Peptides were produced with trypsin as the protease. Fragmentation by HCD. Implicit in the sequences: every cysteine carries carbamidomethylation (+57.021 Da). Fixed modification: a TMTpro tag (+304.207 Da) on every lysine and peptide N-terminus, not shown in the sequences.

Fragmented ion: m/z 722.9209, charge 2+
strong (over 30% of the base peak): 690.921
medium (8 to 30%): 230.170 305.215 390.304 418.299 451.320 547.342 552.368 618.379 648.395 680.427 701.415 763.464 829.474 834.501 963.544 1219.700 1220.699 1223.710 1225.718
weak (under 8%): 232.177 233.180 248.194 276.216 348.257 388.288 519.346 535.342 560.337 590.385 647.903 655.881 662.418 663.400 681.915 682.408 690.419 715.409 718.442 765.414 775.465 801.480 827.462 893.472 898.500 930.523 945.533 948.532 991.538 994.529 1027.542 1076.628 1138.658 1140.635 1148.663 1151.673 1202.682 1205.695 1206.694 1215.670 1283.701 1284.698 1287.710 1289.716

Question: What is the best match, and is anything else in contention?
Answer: LEAM[+15.9949]QTK
Certainty: 99%

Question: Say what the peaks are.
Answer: tag ion (305.215) | a1 (390.304) | b1 (418.299) | y1 (451.320) | a2 (519.346) | y2-NH3 (535.342) | b2 (547.342) | y2 (552.368) | a3 (590.385) | b3 (618.379) | y3-H2O (662.418) | y3-NH3 (663.400) | y3 (680.427) | parent-CH4SO++ (690.921) | b4-CH4SO (701.415) | y4-CH4SO (763.464) | b4 (765.414) | y4 (827.462) | b5-CH4SO (829.474) | y5-CH4SO (834.501) | b5 (893.472) | y5 (898.500) | b6-CH4SO (930.523) | y6-CH4SO (963.544) | b6 (994.529) | y6 (1027.542)

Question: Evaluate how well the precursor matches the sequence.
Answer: The theoretical m/z is 722.9199, which gives an error of +1.4 ppm.

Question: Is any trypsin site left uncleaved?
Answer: There are none.

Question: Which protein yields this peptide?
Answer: Probable ATP-dependent RNA helicase DDX41 (DDX41, Q9UJV9, Homo sapiens), residues 598 to 604.

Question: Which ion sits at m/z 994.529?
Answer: The peak at m/z 994.529 is b6: the first 6 residues (LEAMQT), charge 1+.